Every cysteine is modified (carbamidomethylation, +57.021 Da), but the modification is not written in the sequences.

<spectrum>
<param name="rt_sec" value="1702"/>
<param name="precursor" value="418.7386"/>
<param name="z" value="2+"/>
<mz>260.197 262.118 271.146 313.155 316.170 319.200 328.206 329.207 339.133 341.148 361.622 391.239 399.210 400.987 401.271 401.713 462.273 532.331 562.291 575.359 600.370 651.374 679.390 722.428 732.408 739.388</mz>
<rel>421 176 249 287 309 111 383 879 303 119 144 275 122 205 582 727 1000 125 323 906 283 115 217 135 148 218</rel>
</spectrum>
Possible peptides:
  NFLAMIK | 99%
PTMs: none
Elemental formula: C39H65N9O9S
Calculated mass: 835.4626 Da
Precursor mass error: +0.1 ppm
Source protein: Citrate synthase (gltA, Q1D6L0)
Neutral mass: 835.463 Da
Peak assignments: 260.197 = y2+ | 262.118 = b2+ | 316.170 = internal LAM | 391.239 = y3+ | 462.273 = y4+ | 575.359 = y5+ | 722.428 = y6+

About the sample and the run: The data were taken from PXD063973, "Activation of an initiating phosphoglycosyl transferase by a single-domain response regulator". Material from Myxococcus xanthus DK 1622 was analysed. Experimental condition: strain: DK1622 background; material: cells. Protease: trypsin. Instrument and fragmentation method: Orbitrap Exploris 480, HCD.